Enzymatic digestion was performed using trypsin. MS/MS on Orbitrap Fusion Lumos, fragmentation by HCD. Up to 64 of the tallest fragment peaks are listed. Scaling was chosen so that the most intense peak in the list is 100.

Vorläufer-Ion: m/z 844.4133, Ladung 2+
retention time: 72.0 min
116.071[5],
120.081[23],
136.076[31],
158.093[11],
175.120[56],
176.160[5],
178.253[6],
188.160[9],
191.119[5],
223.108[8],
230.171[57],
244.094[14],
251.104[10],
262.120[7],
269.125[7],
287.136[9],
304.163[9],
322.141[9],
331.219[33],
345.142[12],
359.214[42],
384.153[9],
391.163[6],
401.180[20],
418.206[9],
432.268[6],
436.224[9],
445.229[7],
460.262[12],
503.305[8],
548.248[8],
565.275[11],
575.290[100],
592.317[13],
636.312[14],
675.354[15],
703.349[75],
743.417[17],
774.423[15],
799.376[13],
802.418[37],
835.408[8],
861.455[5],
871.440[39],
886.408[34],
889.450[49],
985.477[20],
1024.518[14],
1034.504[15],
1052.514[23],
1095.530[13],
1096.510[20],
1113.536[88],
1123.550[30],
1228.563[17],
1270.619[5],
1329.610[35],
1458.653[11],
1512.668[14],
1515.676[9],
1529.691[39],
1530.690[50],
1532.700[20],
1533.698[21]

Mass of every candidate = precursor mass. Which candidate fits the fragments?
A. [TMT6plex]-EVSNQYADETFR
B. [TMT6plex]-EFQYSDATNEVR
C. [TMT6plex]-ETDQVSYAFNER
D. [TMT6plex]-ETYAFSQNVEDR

C, that is, [TMT6plex]-ETDQVSYAFNER. In terms of matched b and y ions, the counts are 3 for A, 3 for B, 20 for C and 5 for D.

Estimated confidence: secure, 99%
What each peak is:
mz,ion
575.290,b3
1113.536,y9
703.349,b4
230.171,cleaved tag
175.120,y1
889.450,b6
359.214,b1
871.440,b6-H2O
802.418,b5
1329.610,y11
886.408,y7
331.219,a1
136.076,imm(Y)
1123.550,b8
120.081,imm(F)
1052.514,b7
401.180,y3-NH3
1096.510,y9-NH3
985.477,y8
1228.563,y10
1034.504,b7-H2O
774.423,a5
675.354,a4
636.312,y5
1024.518,a7
244.094,DQ internal
799.376,y6
1095.530,y9-H2O
460.262,b2
345.142,TDQ internal
565.275,y4
158.093,y1-NH3
251.104,SY internal
322.141,SYA internal
304.163,y2
287.136,y2-NH3
418.206,y3
548.248,y4-NH3
223.108,SY-CO internal
835.408,precursor-H2O++
262.120,FN internal
432.268,a2
391.163,FNE internal
861.455,a6
1270.619,b9